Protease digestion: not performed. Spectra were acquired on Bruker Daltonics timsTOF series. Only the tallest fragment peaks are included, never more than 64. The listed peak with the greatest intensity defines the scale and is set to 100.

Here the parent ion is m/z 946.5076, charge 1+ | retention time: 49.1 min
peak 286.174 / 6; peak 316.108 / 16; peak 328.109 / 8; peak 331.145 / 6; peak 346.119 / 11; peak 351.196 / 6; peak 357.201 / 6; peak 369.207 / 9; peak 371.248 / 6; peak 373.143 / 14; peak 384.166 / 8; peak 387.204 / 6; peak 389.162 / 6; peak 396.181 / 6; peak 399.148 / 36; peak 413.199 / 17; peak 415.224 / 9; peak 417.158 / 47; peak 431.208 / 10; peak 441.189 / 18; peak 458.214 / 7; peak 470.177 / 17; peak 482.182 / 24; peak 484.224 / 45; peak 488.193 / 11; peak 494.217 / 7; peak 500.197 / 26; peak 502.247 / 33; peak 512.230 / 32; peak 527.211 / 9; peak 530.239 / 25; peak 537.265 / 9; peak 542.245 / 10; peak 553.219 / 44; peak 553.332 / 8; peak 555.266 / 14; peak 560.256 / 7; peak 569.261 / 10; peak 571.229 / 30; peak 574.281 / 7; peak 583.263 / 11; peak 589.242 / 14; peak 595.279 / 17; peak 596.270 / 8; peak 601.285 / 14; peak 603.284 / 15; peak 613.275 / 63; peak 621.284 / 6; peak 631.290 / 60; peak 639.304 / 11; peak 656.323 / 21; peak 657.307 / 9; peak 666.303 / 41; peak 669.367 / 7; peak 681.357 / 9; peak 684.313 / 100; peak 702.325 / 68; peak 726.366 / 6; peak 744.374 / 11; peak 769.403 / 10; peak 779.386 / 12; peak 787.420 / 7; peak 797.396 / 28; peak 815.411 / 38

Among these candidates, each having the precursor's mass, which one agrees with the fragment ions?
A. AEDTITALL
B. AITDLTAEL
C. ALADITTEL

Candidate A, AEDTITALL. Per candidate, the matched b and y ions number 6 for A, 2 for B and 1 for C.

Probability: 0.99
Interpreted peaks: b7-H2O at 684.313, b7 at 702.325, b6-H2O at 613.275, b6 at 631.290, b4 at 417.158, b8 at 815.411, b4-H2O at 399.148, a5 at 502.247, b5-H2O at 512.230, b8-H2O at 797.396, b5 at 530.239, b3 at 316.108, EDT internal at 346.119, DTIT internal at 431.208, EDT-H2O internal at 328.109, a8 at 787.420, a4 at 389.162, ITA internal at 286.174